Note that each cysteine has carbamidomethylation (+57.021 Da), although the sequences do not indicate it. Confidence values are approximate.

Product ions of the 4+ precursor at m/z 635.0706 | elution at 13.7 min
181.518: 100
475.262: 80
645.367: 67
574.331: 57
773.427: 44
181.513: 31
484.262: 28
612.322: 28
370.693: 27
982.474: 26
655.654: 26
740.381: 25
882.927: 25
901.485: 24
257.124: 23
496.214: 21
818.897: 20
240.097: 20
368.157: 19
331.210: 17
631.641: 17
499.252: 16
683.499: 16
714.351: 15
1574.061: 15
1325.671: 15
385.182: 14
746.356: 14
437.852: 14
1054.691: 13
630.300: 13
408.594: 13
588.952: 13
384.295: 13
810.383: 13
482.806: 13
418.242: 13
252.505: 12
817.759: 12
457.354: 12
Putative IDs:
1. GRQAAQQQQQQQQQQQAVGSGVR (0.90)
Modified residues: none
Calculated monoisotopic mass: 2536.2603 Da
Mass error: -2.8 ppm
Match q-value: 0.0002
Protein's organism: Chlamydomonas reinhardtii
Observed mass: 2536.253 Da
Order not shown by the fragments: G1-A5, G21-R23
Fragment ions: 257.12 int(QQ); 331.21 y3; 370.69 b7^2; 385.18 int(QQQ); 418.24 y4; 475.26 y5; 484.26 b5; 574.33 y6; 612.32 b6; 645.37 y7; 740.38 b7; 746.36 b13-NH3^2; 773.43 y8; 810.38 b14-NH3^2; 818.90 b14^2; 882.93 b15^2; 901.49 y9; 982.47 b17^2

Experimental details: The sample under study is from Chlamydomonas reinhardtii. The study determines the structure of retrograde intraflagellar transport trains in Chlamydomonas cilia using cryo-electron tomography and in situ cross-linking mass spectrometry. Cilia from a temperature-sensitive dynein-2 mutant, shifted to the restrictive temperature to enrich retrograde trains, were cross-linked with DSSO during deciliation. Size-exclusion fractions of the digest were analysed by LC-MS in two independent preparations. Enzyme: trypsin. Instrument: Orbitrap Eclipse.